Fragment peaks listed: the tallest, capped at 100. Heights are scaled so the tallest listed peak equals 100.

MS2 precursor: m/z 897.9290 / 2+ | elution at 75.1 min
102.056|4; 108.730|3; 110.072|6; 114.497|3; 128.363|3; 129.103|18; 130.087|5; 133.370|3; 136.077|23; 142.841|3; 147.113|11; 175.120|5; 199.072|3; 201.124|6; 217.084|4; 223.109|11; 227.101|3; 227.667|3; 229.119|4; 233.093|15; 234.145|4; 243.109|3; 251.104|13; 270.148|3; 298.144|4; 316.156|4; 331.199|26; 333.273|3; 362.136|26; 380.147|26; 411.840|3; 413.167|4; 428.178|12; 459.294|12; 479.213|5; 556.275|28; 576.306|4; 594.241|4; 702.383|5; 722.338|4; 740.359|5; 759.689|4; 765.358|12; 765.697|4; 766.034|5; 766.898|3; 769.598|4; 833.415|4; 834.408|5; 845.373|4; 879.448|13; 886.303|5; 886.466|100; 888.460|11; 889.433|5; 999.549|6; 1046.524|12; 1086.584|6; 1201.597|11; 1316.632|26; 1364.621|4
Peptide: YSEVDDSLPSGGEKPSK
Reliability: 0.99
Modified residues: none
Molecular formula: C76H119N19O31
Mass error: +6.4 ppm
Protein: CTD small phosphatase-like protein 2 (CTDSPL2, Q05D32)
Protein positions: 27-43
Neutral mass: 1793.843 Da
Matched peaks: 102.056 = imm. E | 129.103 = y1-H2O | 130.087 = y1-NH3 | 136.077 = imm. Y | 147.113 = y1 | 199.072 = internal SE-H2O | 201.124 = internal SL | 217.084 = internal SE | 223.109 = a2 | 229.119 = internal EV | 233.093 = b2-H2O | 234.145 = y2 | 251.104 = b2 | 331.199 = y3 | 362.136 = b3-H2O | 380.147 = b3 | 428.178 = internal PSGGE | 459.294 = y4 | 479.213 = b4 | 556.275 = internal PSGGEK | 594.241 = b5 | 702.383 = y7 | 886.466 = y9 | 999.549 = y10 | 1086.584 = y11 | 1201.597 = y12 | 1316.632 = y13

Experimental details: Organism(s): Homo sapiens. Conditions of this sample: material: cell line; strain: A2780. The proteins were cleaved with trypsin. Fragmentation used: HCD.